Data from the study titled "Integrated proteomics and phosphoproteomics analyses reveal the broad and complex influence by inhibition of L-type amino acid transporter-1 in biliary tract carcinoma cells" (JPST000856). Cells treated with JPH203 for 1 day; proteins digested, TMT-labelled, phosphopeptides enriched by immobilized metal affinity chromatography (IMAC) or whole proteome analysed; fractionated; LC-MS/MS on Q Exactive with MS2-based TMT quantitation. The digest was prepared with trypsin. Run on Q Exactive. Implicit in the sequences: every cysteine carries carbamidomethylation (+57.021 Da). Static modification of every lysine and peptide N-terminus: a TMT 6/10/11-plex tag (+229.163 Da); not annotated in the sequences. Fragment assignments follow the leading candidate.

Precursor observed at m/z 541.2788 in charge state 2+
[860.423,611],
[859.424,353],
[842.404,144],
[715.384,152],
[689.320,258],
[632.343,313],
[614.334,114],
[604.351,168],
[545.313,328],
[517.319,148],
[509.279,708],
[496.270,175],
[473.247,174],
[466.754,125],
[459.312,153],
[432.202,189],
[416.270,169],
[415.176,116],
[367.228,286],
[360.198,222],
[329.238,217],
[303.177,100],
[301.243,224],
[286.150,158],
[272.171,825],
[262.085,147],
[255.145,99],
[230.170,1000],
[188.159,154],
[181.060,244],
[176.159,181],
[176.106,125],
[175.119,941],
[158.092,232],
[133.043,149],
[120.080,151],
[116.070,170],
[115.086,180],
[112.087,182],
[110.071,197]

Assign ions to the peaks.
{"y(1)": 175.119, "y(2)": 303.177, "b(1)": 329.238, "b(2)": 416.270, "b(3)": 545.313, "b(4)": 632.343, "y(1)-NH3": 158.092, "y(2)-NH3": 286.150, "y(3)-H2O": 432.202, "y(4)-CH4SO": 473.247, "y(6)-CH4SO": 689.320, "b(4)-H2O": 614.334, "b(5)-CH4SO": 715.384, "a(1)": 301.243, "a(3)": 517.319, "a(4)": 604.351, "precursor-CH4SO 2+": 509.279, "immonium R-NH3": 112.087, "cleaved tag": 230.170}

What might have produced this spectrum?
VSESM(+15.99)QR
Confidence: near certain

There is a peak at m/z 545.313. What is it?
The m/z 545.313 peak is b(3), meaning the first 3 residues (VSE), charge 1+.